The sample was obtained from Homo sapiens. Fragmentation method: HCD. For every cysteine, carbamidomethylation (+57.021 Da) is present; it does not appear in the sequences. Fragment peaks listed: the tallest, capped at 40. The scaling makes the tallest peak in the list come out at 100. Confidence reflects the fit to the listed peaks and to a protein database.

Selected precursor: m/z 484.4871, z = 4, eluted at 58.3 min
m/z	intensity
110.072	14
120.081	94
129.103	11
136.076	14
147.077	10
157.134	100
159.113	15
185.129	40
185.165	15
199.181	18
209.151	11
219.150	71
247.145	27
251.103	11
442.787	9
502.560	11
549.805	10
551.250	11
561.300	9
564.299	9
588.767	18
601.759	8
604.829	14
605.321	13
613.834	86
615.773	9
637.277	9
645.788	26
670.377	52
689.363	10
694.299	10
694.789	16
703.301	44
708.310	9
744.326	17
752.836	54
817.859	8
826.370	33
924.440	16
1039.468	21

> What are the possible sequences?
ALVFVDNHDNQRGHGAGGA
P(correct): 99%
Other contenders: -

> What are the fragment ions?
mz,ion
110.07,H immonium
120.08,F immonium
147.08,y2
157.13,a2
185.13,b2
219.15,VF-CO internal
247.15,VF internal
551.25,y16+++
588.77,y12++
637.28,y13-NH3++
645.79,y13++
694.30,y14-H2O++
694.79,y14-NH3++
703.30,y14++
744.33,y15-NH3++
752.84,y15++
817.86,y16-NH3++
826.37,y16++
924.44,y10
1039.47,y11

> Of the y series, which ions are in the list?
y2, y10, y11, y12, y13, y14, y15 and y16.